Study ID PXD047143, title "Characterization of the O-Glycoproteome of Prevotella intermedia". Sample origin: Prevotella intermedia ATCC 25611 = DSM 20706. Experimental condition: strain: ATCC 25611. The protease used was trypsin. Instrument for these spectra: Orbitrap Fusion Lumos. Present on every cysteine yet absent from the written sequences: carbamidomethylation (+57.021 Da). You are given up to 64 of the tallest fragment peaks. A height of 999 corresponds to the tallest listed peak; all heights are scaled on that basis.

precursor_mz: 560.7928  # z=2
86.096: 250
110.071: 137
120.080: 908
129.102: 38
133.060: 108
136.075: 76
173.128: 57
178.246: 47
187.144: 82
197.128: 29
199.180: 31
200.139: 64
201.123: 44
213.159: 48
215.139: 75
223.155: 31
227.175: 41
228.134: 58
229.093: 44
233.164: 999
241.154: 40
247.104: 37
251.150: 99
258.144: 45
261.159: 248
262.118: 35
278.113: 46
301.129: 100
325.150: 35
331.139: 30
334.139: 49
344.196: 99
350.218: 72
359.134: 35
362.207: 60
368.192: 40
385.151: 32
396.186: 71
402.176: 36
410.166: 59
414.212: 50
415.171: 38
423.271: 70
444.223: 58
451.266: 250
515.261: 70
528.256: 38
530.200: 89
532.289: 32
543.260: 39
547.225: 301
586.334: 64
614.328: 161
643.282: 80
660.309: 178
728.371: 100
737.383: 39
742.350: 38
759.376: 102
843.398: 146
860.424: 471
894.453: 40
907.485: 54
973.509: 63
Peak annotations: 133.060 is y1; 247.104 is y2; 410.166 is y3; 547.225 is y4; 660.309 is y5; 759.376 is y6; 860.424 is y7; 973.509 is y8; 261.159 is b2; 362.207 is b3; 229.093 is y2-H2O; 530.200 is y4-NH3; 643.282 is y5-NH3; 742.350 is y6-NH3; 843.398 is y7-NH3; 344.196 is b3-H2O; 233.164 is a2; 173.128 is int TV-CO; 187.144 is int LT-CO; 197.128 is int LT-H2O; 201.123 is int TV; 213.159 is int VL; 215.139 is int LT; 223.155 is int LH-CO; 251.150 is int LH; 278.113 is int YN; 301.129 is int HY; 350.218 is int VLH; 414.212 is int LHY; 415.171 is int HYN; 451.266 is int TVLH; 528.256 is int LHYN; 86.096 is L/I immonium; 110.071 is H immonium; 120.080 is F immonium; 136.075 is Y immonium
Proposed sequence: FLTVLHYNN 0.50 / FLTVIHYNN 0.50